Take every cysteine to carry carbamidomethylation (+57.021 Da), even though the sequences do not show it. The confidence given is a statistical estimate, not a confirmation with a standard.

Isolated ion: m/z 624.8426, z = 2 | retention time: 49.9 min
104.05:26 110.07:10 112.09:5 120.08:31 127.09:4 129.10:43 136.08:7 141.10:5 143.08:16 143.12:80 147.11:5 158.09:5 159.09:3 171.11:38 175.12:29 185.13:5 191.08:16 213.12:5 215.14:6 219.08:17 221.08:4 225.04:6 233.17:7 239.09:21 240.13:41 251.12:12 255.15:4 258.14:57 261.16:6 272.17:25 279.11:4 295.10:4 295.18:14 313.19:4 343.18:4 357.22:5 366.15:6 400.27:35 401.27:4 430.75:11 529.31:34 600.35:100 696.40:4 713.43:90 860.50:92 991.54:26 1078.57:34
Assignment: GLSMFLAEKPR
Confidence in the match: 50%
Competing matches: GLSMFIAEKPR, 50%
Fragment annotation, assuming the first:
104.05 26 imm. M
110.07 10 unknown
112.09 5 imm. R-NH3
120.08 31 imm. F
127.09 4 unknown
129.10 43 unknown
136.08 7 unknown
141.10 5 unknown
143.08 16 unknown
143.12 80 a(2)
147.11 5 unknown
158.09 5 y(1)-NH3
159.09 3 unknown
171.11 38 b(2)
175.12 29 y(1)
185.13 5 LA internal
191.08 16 SM-CO internal
213.12 5 unknown
215.14 6 unknown
219.08 17 SM internal
221.08 4 unknown
225.04 6 unknown
233.17 7 FL-CO internal
239.09 21 unknown
240.13 41 b(3)-H2O
251.12 12 MF-CO internal
255.15 4 y(2)-NH3
258.14 57 b(3)
261.16 6 FL internal
272.17 25 y(2)
279.11 4 MF internal
295.10 4 unknown
295.18 14 unknown
313.19 4 unknown
343.18 4 unknown
357.22 5 y(6)++
366.15 6 SMF internal
400.27 35 unknown
401.27 4 unknown
430.75 11 y(7)++
529.31 34 y(4)
600.35 100 y(5)
696.40 4 unknown
713.43 90 y(6)
860.50 92 y(7)
991.54 26 y(8)
1078.57 34 y(9)

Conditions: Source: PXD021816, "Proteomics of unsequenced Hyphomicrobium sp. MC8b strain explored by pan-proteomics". The sample is from Hyphomicrobium sp. MC8b. Sample details: strain: MC8b; material: cells; medium: mineral minimal medium; time: exponential phase; genome: PRJEB40967. Protein cleavage by trypsin. Instrument | Q Exactive HF.